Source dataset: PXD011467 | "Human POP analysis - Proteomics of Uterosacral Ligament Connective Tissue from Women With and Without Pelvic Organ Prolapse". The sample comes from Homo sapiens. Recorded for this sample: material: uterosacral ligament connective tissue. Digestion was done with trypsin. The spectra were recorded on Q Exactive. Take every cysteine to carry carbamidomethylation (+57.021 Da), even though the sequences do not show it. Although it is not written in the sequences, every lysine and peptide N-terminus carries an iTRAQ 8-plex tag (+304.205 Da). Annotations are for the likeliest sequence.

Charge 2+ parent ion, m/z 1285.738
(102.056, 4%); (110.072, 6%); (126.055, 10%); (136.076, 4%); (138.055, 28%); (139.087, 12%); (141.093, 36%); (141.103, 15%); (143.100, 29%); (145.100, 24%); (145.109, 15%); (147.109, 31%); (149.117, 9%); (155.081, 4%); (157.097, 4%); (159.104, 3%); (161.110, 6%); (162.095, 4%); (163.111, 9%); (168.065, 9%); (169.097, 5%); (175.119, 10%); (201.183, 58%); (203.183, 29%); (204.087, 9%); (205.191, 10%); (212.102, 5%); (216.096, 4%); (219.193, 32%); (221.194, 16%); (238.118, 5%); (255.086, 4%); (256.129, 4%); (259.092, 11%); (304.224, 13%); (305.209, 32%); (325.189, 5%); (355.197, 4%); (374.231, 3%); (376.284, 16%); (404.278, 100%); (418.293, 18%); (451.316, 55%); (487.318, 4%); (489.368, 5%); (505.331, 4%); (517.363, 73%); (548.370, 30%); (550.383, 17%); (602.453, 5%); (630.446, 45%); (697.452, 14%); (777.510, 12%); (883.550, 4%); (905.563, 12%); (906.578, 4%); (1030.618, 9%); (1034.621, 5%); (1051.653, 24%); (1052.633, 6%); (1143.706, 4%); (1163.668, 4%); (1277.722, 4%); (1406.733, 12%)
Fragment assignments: 102.056 imm. E, 141.103 internal PA-CO, 169.097 internal PA, 238.118 internal PAS-H2O, 256.129 internal PAS, 259.092 internal EE, 305.209 tag ion, 355.197 internal PASV, 376.284 a1, 404.278 b1, 451.316 y1, 489.368 a2, 517.363 b2, 550.383 y2, 602.453 a3, 630.446 b3, 697.452 y3, 777.510 b4, 883.550 y5, 905.563 b5, 1034.621 b6, 1051.653 y7, 1163.668 b7, 1277.722 b8, 1406.733 b9
Matches:
1) VLIFQEENEIPASVFVK (99%)
Calculated monoisotopic mass: 2569.4617 Da
Explained intensity: 48%
From protein: Caveolae-associated protein 2 (CAVIN2, O95810)
Residues the ladder does not order: P11-A12, S13-V14